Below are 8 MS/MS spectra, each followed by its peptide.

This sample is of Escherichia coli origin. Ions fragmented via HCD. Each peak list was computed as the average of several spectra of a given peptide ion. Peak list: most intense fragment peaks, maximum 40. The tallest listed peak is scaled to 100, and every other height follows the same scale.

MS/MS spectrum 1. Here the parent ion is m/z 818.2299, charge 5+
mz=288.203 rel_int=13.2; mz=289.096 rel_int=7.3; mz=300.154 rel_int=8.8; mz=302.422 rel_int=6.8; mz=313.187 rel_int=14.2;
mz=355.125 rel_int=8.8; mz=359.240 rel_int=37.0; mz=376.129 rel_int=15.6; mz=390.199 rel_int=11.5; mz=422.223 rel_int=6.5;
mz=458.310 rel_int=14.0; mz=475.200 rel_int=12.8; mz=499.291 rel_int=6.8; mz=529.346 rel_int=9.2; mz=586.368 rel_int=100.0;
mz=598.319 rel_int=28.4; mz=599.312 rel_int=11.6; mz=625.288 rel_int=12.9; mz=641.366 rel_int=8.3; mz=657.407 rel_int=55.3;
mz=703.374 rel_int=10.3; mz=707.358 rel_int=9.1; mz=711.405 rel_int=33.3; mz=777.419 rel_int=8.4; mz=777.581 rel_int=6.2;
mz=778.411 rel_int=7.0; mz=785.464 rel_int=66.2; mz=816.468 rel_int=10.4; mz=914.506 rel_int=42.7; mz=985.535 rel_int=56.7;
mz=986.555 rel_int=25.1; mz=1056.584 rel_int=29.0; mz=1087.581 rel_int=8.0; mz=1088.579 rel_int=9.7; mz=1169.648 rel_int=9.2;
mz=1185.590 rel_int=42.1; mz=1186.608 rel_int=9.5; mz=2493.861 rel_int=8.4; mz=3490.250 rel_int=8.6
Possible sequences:
1) IAAN[+0.9840]GGLIVSC[+57.0215]QPVPDSPLDKPDIVAAM[+15.9949]ALAAEQAGAVAIR (0.90)
Intensity explained: 74%
Fragment annotation: 288.203 is y2; 359.240 is y3; 458.310 is y4; 529.346 is y5; 586.368 is y6; 657.407 is y7; 785.464 is y8; 914.506 is y9; 985.535 is y10; 1056.584 is y11; 598.319 is b7; 711.405 is b8; 1185.590 is b12; 289.096 is int C[+57.0215]Q; 376.129 is int SC[+57.0215]Q; 475.200 is int VSC[+57.0215]Q; 625.288 is int PDSPLD; 1186.608 is b12 13C

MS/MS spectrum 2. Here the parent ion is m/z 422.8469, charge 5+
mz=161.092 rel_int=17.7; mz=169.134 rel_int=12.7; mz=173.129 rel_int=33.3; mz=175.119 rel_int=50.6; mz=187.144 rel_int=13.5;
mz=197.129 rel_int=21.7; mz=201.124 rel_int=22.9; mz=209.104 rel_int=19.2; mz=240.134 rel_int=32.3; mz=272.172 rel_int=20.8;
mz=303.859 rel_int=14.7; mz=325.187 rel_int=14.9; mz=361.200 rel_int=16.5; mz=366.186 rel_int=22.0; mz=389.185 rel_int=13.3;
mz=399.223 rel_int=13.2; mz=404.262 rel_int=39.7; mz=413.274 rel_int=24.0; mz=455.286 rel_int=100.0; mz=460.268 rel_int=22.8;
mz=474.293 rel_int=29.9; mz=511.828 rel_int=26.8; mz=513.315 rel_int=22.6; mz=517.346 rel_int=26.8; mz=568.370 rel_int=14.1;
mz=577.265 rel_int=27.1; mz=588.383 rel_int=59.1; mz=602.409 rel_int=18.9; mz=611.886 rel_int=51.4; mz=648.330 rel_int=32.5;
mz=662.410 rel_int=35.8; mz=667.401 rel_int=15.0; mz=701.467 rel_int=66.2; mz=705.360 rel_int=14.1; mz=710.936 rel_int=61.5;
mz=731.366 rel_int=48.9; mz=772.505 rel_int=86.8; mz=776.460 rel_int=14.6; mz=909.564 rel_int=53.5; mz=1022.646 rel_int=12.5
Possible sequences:
1) ISTEKMPTSLIHALALTKR (0.99)
Intensity explained: 68%
Fragment annotation: 175.119 is y1; 404.262 is y3; 517.346 is y4; 588.383 is y5; 701.467 is y6; 772.505 is y7; 909.564 is y8; 455.286 is y8²⁺; 303.859 is y8³⁺; 1022.646 is y9; 511.828 is y9²⁺; 568.370 is y10²⁺; 611.886 is y11²⁺; 662.410 is y12²⁺; 710.936 is y13²⁺; 474.293 is y13³⁺; 776.460 is y14²⁺; 201.124 is b2; 173.129 is a2; 209.104 is int HA; 389.185 is int EKM; 399.223 is int PTSL

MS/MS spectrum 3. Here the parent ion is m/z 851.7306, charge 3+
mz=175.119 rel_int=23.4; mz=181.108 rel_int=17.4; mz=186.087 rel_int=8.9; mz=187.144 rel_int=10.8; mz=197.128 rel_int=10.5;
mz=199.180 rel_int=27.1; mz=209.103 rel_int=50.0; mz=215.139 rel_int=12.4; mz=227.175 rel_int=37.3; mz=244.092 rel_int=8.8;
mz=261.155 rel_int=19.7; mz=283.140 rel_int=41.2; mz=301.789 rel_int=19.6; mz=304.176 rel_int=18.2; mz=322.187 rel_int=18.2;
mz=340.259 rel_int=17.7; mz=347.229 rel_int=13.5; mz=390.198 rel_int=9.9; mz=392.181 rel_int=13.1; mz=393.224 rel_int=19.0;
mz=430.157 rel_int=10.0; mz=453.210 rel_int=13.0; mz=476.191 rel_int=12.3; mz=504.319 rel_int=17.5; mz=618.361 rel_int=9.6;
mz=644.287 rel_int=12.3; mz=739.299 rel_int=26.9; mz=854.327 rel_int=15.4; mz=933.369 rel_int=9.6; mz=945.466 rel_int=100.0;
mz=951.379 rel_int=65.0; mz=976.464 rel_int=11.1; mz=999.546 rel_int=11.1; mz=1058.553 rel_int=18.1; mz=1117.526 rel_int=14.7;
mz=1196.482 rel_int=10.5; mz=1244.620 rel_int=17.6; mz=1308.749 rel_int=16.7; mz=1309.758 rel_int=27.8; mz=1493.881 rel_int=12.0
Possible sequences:
1) IILMQAAN[+0.9840]TGLTEGSTPN[+0.9840]GNDYDR (0.90)
Intensity explained: 31%
Fragment annotation: 175.119 is y1; 453.210 is y3; 739.299 is y6; 854.327 is y7; 951.379 is y8; 476.191 is y8²⁺; 1196.482 is y11; 227.175 is b2; 340.259 is b3; 933.369 is y8-H2O; 199.180 is a2

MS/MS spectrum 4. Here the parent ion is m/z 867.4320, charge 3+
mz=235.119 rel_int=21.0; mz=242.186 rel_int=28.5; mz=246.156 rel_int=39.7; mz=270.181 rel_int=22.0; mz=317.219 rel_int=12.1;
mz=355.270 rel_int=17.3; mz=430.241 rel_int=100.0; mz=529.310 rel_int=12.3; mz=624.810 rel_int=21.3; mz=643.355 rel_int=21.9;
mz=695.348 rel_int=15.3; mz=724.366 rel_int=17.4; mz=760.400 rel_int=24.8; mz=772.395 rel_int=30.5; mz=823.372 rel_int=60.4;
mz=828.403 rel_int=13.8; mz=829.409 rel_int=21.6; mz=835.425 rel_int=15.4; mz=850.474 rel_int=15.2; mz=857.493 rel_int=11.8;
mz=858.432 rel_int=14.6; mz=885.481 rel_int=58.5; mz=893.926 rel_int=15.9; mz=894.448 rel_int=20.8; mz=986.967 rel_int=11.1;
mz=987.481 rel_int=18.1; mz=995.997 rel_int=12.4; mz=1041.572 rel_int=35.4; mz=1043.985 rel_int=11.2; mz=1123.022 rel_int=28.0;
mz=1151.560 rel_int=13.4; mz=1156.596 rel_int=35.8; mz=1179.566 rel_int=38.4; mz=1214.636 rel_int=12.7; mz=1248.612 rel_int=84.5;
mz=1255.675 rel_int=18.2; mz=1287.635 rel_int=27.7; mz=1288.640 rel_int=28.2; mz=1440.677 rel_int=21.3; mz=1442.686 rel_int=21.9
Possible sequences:
1) IKLSAN[+0.9840]WMAAAGHPGEDAGLYEAVK (0.90)
Intensity explained: 26%
Fragment annotation: 317.219 is y3; 850.474 is y8; 1151.560 is y11; 1248.612 is y12; 624.810 is y12²⁺; 1442.686 is y14; 828.403 is y17²⁺; 893.926 is y18²⁺; 986.967 is y19²⁺; 242.186 is b2; 355.270 is b3; 987.481 is b20-H2O²⁺

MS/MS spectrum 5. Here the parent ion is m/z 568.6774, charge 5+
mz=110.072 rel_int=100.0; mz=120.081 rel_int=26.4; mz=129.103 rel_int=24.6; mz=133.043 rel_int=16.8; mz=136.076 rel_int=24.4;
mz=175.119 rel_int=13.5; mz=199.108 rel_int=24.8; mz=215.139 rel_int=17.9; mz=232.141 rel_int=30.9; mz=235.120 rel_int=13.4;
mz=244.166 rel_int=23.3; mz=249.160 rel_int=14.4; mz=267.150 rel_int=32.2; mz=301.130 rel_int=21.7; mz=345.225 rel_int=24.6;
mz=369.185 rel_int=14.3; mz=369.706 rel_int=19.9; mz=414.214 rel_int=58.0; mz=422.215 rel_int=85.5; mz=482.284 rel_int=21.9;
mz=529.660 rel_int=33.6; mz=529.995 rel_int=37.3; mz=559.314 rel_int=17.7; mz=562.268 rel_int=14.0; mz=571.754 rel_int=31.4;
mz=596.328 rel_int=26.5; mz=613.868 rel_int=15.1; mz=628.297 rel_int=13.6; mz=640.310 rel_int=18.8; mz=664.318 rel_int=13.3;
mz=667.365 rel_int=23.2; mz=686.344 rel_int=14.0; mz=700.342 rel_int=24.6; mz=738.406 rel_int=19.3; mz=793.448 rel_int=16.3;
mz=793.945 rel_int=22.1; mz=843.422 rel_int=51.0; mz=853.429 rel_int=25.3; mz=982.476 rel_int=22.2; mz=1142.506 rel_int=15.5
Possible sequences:
1) IYHPEPLTSHSHIALC[+57.0215]EDAAN[+0.9840]HIGR (0.90)
Intensity explained: 34%
Fragment annotation: 175.119 is y1; 232.141 is y2; 345.225 is y3; 482.284 is y4; 414.214 is b3; 640.310 is b5; 369.185 is b6²⁺; 700.342 is b12²⁺; 249.160 is a2; 110.072 is H immonium; 133.043 is C(cam) immonium; 136.076 is Y immonium

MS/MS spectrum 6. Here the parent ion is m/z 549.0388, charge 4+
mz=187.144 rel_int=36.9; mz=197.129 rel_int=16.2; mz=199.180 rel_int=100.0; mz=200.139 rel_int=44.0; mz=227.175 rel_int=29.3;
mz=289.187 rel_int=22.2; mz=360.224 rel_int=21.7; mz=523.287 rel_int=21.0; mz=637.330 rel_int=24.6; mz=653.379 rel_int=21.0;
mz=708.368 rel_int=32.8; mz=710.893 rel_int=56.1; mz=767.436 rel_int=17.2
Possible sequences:
1) IITIGSVVGTMGNGGQANYAAAK (0.90)
Intensity explained: 67%
Fragment annotation: 289.187 is y3; 360.224 is y4; 523.287 is y5; 637.330 is y6; 708.368 is y7; 227.175 is b2; 200.139 is y2-H2O; 199.180 is a2

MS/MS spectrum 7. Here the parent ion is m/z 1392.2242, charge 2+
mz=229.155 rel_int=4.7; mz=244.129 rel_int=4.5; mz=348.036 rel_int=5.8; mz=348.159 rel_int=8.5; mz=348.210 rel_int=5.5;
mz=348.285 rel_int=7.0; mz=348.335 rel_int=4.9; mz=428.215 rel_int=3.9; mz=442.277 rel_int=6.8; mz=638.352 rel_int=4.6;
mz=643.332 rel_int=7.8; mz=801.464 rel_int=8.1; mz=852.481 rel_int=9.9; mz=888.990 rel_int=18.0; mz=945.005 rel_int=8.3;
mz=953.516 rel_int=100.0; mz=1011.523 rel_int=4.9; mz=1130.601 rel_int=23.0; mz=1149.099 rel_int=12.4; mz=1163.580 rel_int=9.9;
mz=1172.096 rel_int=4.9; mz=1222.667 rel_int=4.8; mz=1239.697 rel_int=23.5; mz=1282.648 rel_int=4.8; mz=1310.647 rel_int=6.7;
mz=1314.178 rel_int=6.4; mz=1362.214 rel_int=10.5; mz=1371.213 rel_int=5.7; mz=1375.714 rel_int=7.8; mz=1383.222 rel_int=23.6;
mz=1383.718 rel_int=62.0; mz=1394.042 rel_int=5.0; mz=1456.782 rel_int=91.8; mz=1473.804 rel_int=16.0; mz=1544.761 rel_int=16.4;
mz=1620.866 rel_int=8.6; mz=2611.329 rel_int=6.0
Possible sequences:
1) IIMEYLDERFPHPPLMPVYPVAR (0.90)
Intensity explained: 75%
Fragment annotation: 442.277 is y4; 801.464 is y7; 1239.697 is y11; 1473.804 is y13; 1620.866 is y14; 888.990 is y15²⁺; 953.516 is y16²⁺; 1149.099 is y19²⁺; 1163.580 is b9; 1310.647 is b10; 1544.761 is b12; 1222.667 is y11-NH3; 1456.782 is y13-NH3; 945.005 is y16-NH3²⁺; 1282.648 is a10; 1383.222 is prec-H2O²⁺; 1383.718 is prec-NH3²⁺

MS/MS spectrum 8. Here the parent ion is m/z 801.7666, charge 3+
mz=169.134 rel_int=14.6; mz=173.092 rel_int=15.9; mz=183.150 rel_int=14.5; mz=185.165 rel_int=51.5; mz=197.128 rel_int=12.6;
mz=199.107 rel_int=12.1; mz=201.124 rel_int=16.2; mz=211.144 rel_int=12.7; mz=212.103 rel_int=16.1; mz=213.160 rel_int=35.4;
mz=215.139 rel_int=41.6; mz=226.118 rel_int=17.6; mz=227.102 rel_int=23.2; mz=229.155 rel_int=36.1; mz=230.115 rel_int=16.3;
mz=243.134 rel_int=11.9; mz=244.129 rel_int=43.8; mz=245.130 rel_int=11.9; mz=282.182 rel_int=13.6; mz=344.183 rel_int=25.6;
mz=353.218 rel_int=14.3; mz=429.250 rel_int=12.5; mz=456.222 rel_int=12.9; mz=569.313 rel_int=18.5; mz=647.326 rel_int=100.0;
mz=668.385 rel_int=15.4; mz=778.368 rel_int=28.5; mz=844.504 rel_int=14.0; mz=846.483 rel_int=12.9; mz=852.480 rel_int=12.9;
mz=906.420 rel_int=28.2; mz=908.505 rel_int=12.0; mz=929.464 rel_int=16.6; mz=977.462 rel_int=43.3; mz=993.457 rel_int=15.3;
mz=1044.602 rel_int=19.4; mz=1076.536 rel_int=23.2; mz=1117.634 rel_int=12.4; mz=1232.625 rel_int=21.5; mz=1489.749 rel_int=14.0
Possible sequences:
1) IVSAP[+15.9949]FAIVGSIGVVAQMPNFNR (0.90)
Intensity explained: 54%
Fragment annotation: 647.326 is y5; 778.368 is y6; 906.420 is y7; 977.462 is y8; 1076.536 is y9; 1232.625 is y11; 1489.749 is y14; 213.160 is b2; 282.182 is b3-H2O; 353.218 is b4-H2O; 185.165 is a2; 201.124 is int SI; 212.103 is int PN; 226.118 is int VGS-H2O; 244.129 is int VGS; 245.130 is int VGS 13C